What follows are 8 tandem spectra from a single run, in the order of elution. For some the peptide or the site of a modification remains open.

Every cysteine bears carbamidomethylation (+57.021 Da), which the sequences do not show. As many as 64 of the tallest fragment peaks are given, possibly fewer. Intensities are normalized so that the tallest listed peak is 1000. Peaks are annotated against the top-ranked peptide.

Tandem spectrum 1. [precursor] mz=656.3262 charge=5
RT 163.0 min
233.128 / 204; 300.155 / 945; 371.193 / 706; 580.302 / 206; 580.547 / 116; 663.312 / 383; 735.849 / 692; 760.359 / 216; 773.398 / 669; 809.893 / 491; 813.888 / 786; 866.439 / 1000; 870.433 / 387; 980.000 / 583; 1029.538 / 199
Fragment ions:
mz,ion
760.359,y13++
809.893,y14++
866.439,y15++
980.000,y17++
1029.538,y18++
773.398,y20+++
300.155,b3+
371.193,b4+
Candidates, best first:
#1 DALAIEGSDSPYVNILVARPDNKDSDDMKK at M+1 (fairly high)
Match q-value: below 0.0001

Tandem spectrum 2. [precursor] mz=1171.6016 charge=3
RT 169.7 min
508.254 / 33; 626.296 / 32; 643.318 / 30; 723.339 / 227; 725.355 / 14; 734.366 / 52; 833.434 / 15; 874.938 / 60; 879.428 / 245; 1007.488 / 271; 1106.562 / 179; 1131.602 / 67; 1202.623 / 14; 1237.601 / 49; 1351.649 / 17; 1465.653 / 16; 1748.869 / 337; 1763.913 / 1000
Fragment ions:
mz,ion
1106.562,y10+
1202.623,y23++
Candidates, best first:
#1 M[+15.9949]SDAPSYAAPVEIGGVIVGGTVCRVEASKNPAYK at M+3 (low)
#2 QLEQQLAAQLAELEALKGSGELQREIEFENK (very low)
More than one peptide fits the precursor and some of the fragments.

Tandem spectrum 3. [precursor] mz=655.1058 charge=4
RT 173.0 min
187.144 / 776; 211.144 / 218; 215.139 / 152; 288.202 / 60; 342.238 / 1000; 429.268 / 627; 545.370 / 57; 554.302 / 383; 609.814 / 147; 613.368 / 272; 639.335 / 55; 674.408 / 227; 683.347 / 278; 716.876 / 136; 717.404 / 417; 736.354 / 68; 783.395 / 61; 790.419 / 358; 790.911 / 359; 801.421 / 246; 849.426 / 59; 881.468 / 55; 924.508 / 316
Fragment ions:
mz,ion
545.370,y5+
674.408,y6+
924.508,y8+
801.421,y21+++
215.139,b2+
716.876,b13++
790.419,b14++
790.911,y14-NH3++
881.468,b16-H2O++
187.144,a2+
211.144,internal LP
Candidates, best first:
#1 TLPAKLEEHRDAAFLSYELATIK at M+1 (fairly high)
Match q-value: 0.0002

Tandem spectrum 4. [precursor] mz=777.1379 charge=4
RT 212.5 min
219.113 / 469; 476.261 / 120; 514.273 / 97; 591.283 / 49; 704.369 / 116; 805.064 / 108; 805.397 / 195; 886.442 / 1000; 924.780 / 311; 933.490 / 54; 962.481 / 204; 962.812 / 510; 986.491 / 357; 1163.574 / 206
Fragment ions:
mz,ion
514.273,y4+
986.491,y16++
1163.574,y19++
805.064,y20+++
886.442,y22+++
924.780,y23+++
962.481,y24+++
219.113,b2+
805.397,y20+++ 13C
962.812,y24+++ 13C
Candidates, best first:
#1 AFLDPFSPEKPEETRFWQGVLDTTHR at M+2 (fairly high)
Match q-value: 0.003

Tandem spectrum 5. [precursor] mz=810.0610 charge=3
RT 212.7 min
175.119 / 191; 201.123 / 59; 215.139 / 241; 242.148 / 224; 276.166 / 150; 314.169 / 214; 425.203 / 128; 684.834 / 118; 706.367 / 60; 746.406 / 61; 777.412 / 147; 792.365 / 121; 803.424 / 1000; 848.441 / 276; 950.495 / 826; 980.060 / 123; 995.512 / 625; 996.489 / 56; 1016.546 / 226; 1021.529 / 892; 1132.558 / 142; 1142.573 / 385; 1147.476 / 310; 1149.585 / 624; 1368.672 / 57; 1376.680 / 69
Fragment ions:
mz,ion
175.119,y1+
276.166,y2+
746.406,y6+
803.424,y7+
950.495,y8+
1021.529,y9+
1149.585,y10+
242.148,b2+
1132.558,y10-NH3+
425.203,b4-NH3+
1147.476,b11-H2O+
201.123,internal SI
215.139,internal IT
314.169,internal LEA
Candidates, best first:
#1 QLEAYADDTASIQAFGEEVITR at M+1 (fairly high)
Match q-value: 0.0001

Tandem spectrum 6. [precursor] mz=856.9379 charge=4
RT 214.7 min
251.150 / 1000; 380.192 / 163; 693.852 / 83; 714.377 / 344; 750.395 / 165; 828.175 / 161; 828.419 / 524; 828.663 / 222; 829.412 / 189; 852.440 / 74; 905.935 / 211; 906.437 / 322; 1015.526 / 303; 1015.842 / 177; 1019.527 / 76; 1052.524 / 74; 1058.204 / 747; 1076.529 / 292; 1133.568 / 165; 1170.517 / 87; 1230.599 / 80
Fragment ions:
mz,ion
905.935,y16++
1076.529,y19++
1058.204,y28+++
251.150,b2+
380.192,b3+
693.852,b12++
750.395,b13++
906.437,y16++ 13C
Candidates, best first:
#1 LHETLQELGHLDLIVCGFMSHSSVSTTVRR at M+2 (low)

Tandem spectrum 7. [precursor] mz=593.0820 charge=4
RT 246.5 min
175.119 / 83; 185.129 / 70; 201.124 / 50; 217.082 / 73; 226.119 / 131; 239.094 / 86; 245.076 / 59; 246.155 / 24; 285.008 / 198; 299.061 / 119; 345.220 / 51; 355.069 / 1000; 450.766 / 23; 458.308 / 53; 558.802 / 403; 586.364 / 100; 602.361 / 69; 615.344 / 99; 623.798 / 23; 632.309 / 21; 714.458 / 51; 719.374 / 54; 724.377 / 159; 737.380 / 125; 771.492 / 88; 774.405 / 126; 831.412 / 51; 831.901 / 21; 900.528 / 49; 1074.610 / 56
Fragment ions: none
Candidates, best first: none found

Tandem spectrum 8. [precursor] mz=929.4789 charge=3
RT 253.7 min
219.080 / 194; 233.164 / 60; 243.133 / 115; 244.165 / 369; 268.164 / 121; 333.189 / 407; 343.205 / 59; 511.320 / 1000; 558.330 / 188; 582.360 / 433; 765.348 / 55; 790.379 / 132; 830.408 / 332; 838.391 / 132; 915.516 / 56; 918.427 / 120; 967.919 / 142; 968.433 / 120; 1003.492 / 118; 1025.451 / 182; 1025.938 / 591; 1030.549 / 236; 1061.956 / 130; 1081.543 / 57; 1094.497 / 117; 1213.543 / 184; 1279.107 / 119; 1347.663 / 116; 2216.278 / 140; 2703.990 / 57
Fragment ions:
mz,ion
244.165,y2+
511.320,y5+
582.360,y6+
915.516,y9+
1030.549,y10+
1347.663,y13+
219.080,b2+
558.330,b5+
268.164,b3-CH4SO+
243.133,internal EL
Candidates, best first:
#1 AM[+15.9949]LLLGQQPDELLEGMDSFVAPVAPK at M+1 (fairly high)
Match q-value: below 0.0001

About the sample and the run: Sampled organism(s): Pseudomonas putida KT2440. Sample conditions: strain: PaW85 (KT2440 isogenic); material: whole cells; genotype: truA deletion; medium: M9 glucose + casamino acids; time: mid-log phase. Peptides were generated by digestion with trypsin. For these measurements the instrument was LTQ Orbitrap XL.